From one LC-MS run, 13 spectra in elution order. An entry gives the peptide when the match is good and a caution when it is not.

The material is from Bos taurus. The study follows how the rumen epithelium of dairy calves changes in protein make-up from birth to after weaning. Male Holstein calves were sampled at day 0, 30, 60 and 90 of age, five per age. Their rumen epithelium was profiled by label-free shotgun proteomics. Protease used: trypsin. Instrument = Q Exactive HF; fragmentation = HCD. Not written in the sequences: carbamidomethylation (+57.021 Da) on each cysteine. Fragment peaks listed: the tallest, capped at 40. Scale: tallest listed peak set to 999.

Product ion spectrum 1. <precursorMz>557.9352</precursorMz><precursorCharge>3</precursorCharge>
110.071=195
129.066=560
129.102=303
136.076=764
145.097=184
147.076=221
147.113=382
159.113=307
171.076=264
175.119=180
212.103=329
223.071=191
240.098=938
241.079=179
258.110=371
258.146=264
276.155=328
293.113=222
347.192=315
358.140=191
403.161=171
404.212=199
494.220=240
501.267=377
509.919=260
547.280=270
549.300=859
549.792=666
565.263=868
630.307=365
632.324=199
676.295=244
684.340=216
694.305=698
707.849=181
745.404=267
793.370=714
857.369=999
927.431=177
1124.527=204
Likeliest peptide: VSDCLKNSQSEFEK picked at isotope +1 (possible, 45%)
Peak labels: {"129.102": "y1-H2O", "147.113": "y1", "159.113": "a2", "258.146": "y2-H2O", "276.155": "y2"}

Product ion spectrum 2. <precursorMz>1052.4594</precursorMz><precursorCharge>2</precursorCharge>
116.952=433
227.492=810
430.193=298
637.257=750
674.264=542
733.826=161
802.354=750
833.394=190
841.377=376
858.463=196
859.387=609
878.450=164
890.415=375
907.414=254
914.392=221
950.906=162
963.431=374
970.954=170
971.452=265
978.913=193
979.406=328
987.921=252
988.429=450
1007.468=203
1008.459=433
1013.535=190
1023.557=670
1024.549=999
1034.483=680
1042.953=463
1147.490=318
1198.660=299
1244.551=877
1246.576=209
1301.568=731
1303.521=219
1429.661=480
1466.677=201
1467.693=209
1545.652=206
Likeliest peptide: KGEDEDKGPPCGPVSCNEK picked at isotope +1 (confident, 99%)
PTMs: only the fixed ones; Bonds covered: 11 of 18; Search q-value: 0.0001; Protein match: Proteasome activator complex subunit 1 (PSME1, A0A3Q1MK57); Residues whose order the peaks leave open: G2-D4, E5-D6, P10-C11, P13-V14, S15-N17
Peak labels: {"430.193": "b4", "637.257": "y5", "674.264": "b6", "733.826": "b14++", "802.354": "b7", "833.394": "y7", "841.377": "b8-H2O", "859.387": "b8", "890.415": "y8", "914.392": "b17++", "950.906": "y17-NH3++", "978.913": "b18++", "979.406": "y18-NH3++", "987.921": "y18++", "988.429": "y18++ isotope", "1042.953": "precursor-H2O++", "1147.490": "y10", "1244.551": "y11", "1301.568": "y12", "1429.661": "y13", "1466.677": "b14"}

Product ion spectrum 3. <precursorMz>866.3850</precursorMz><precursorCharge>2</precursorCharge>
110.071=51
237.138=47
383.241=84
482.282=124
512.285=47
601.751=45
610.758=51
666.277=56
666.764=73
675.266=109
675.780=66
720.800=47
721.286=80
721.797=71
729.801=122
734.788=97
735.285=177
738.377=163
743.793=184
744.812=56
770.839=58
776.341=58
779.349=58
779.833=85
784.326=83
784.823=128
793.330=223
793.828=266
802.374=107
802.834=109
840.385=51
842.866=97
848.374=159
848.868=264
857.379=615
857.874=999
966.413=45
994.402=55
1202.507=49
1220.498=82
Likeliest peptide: unidentified

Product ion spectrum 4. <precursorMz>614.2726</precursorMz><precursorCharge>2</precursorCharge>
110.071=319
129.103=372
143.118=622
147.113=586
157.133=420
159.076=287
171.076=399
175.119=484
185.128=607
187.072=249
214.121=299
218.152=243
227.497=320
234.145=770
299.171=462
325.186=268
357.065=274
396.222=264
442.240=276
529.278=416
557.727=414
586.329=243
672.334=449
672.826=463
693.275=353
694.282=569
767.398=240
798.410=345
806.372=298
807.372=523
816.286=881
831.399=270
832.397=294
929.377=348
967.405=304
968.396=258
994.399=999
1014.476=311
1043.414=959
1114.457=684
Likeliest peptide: IANLGNCNDSK with a sodium ion in place of a proton (+21.982 Da) (unlocalised) (probable, 90%)
Protein match: Protein S100-A14 (S100A14, Q3MHP3)
Peak labels: {"129.103": "y1-H2O", "147.113": "y1", "157.133": "a2", "185.128": "b2", "234.145": "y2", "299.171": "b3", "557.727": "y10++", "816.286": "y7", "929.377": "y8", "994.399": "b9", "1043.414": "y9", "1114.457": "y10"}

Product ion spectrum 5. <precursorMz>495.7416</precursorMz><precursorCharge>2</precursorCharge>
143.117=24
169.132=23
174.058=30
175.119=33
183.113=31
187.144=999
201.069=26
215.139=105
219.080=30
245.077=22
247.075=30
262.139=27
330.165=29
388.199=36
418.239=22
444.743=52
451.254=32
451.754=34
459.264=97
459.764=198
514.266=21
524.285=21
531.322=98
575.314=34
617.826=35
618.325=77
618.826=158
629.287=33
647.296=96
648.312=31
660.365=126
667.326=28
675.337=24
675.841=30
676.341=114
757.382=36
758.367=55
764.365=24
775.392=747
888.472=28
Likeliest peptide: unidentified

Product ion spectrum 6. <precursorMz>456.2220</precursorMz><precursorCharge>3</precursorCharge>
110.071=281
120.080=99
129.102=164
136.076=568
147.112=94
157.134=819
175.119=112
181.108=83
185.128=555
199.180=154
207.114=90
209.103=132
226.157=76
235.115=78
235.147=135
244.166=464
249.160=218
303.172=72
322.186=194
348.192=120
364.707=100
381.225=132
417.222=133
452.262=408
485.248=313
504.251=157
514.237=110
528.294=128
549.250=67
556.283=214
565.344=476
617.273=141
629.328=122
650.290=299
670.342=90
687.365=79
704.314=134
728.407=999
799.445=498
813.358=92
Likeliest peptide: unidentified

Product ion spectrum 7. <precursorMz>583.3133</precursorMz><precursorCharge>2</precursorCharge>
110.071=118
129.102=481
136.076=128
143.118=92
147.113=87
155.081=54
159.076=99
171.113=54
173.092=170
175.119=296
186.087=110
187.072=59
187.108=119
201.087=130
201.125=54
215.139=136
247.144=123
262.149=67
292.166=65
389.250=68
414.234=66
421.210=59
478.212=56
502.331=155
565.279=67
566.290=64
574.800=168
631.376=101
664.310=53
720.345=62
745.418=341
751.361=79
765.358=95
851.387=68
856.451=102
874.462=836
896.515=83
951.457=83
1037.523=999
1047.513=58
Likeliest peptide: KYENELTLR (confident, 99%)
PTMs: none; Bonds covered: 7 of 8; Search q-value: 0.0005; Protein match: IF rod domain-containing protein (KRT13, A0A3Q1LJB2); Residues whose order the peaks leave open: T7-L8
Peak labels: {"136.076": "Imm-Y", "175.119": "y1", "215.139": "internal LT", "292.166": "b2", "389.250": "y3", "421.210": "b3", "502.331": "y4", "574.800": "precursor-NH3++", "631.376": "y5", "745.418": "y6", "856.451": "y7-H2O", "874.462": "y7", "1037.523": "y8"}

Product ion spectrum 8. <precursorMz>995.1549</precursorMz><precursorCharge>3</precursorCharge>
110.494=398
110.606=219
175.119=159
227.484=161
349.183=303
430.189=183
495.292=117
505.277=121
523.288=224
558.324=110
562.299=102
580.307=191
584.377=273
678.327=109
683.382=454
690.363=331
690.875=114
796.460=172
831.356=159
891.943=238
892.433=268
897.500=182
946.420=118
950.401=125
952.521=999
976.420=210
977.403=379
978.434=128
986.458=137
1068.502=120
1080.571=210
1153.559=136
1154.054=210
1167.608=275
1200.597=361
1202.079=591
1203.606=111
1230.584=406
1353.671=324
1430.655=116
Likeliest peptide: GPTGVEMEALTSAAVAALALYDMCKAVSR picked at isotope +1 (unlikely, 35%); alternatively IGAPGPQGPPGSASAKGERGFPGADGPPGSPGR (unlikely, 10%)
Peak labels, taking the likeliest candidate: {"175.119": "y1", "1068.502": "b11-H2O"}

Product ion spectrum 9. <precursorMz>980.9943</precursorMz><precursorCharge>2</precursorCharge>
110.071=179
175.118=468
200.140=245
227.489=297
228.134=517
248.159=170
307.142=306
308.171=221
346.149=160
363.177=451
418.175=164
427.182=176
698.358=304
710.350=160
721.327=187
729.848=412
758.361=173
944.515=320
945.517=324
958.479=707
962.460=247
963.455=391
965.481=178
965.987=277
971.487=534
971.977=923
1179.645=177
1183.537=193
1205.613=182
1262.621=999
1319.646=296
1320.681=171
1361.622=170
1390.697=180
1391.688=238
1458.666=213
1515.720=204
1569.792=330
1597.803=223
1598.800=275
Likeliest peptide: AASGSPARPATVLGTMEMGR picked at isotope +1 (possible, 60%)
Peak labels: {"175.118": "y1", "346.149": "y3-NH3", "363.177": "y3", "698.358": "b8", "971.487": "precursor-H2O++", "971.977": "precursor-NH3++", "1179.645": "b13", "1262.621": "y12", "1320.681": "b15-NH3", "1569.792": "y15-NH3", "1597.803": "b17", "1598.800": "b17 isotope"}

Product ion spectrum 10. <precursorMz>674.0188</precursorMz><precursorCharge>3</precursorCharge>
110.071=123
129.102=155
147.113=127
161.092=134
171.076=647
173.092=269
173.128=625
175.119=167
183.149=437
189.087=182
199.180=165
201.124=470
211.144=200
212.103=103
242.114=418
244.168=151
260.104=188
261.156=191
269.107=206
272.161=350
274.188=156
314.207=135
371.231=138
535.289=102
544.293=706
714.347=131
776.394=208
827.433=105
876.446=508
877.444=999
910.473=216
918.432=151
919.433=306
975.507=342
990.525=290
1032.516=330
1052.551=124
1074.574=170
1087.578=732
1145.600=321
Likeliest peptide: MHPQSVLHSGYFHPLLR picked at isotope +1 (unlikely, 25%); alternatively VTEGSPTGSVDTKPKKMEK picked at isotope +1 (unlikely, 10%)
Peak labels, taking the likeliest candidate: {"110.071": "Imm-H", "175.119": "y1", "269.107": "b2", "827.433": "y14++"}

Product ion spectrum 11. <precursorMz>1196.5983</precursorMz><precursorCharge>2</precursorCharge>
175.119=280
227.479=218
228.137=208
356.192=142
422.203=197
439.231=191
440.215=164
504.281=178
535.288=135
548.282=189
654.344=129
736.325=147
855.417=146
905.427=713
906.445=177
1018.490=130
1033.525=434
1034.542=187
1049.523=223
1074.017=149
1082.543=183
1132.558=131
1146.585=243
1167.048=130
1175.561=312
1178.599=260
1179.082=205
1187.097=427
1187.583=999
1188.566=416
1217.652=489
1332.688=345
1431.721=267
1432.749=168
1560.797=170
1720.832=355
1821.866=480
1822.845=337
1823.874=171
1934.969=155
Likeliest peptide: QVQTLTCEVDALKGTNESLER picked at isotope +1 (confident, 99%)
PTMs: only the fixed ones; Bonds covered: 13 of 20; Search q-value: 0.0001; Protein match: Vimentin (VIM, P48616); Residues whose order the peaks leave open: Q1-V2, A11-L12, G14-E17, S18-E20
Peak labels: {"175.119": "y1", "228.137": "b2", "356.192": "b3", "439.231": "b4-H2O", "440.215": "b4-NH3", "504.281": "y4", "654.344": "b6-NH3", "905.427": "y8", "1018.490": "y18++", "1033.525": "y9", "1074.017": "y19-NH3++", "1082.543": "y19++", "1187.097": "precursor-H2O++", "1187.583": "precursor-NH3++", "1217.652": "y11", "1332.688": "y12", "1431.721": "y13", "1560.797": "y14", "1720.832": "y15", "1821.866": "y16", "1934.969": "y17"}

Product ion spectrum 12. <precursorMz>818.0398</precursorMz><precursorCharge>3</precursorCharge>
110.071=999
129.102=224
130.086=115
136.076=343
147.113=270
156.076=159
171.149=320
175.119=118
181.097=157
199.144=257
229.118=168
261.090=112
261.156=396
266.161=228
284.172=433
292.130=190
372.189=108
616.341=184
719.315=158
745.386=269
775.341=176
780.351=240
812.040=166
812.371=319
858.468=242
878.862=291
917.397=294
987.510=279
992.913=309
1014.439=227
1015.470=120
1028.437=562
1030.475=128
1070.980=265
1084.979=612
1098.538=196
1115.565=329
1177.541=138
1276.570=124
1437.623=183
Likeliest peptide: GGPGSAVSPYPTFNPSSDVEALHK and a calcium ion in place of two protons (+37.947 Da), position not fixed by the fragments (possible, 40%); alternatively MEPNDSTSTTMEEPDSLEVLVK (unlikely, 15%)
Peak labels, taking the likeliest candidate: {"110.071": "Imm-H", "129.102": "y1-H2O", "130.086": "y1-NH3", "136.076": "Imm-Y", "147.113": "y1", "266.161": "y2-H2O", "284.172": "y2", "812.040": "precursor-H2O+++", "812.371": "precursor-NH3+++"}

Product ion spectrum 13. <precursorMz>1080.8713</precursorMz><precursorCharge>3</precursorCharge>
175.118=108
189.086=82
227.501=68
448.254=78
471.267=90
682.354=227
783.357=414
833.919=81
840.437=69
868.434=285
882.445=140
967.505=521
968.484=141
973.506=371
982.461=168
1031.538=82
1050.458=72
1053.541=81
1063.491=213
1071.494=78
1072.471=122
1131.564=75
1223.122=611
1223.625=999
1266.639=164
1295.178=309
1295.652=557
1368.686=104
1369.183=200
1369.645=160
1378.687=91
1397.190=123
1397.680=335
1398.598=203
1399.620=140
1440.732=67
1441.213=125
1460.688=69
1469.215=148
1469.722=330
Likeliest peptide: TSLGSGFGSPSVTDSRPLNPSAYSSTTLPAQR picked at isotope +2 (probable, 90%)
PTMs: none; Bonds covered: 10 of 31; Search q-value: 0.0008; Protein match: Plakophilin 4 (PKP4, F1MJ11); Residues whose order the peaks leave open: T1-S2, G4-S5, F7-G8, P10-D14, S15-N19, P20-L28, P29-Q31
Peak labels: {"175.118": "y1", "189.086": "b2", "471.267": "y4", "973.506": "y18++", "1223.122": "y23++", "1223.625": "y23++ isotope", "1266.639": "y24++", "1368.686": "y26++", "1369.183": "y26++ isotope", "1378.687": "y13", "1397.190": "y27++", "1397.680": "y27++ isotope", "1460.688": "y29-NH3++", "1469.215": "y29++", "1469.722": "y29++ isotope"}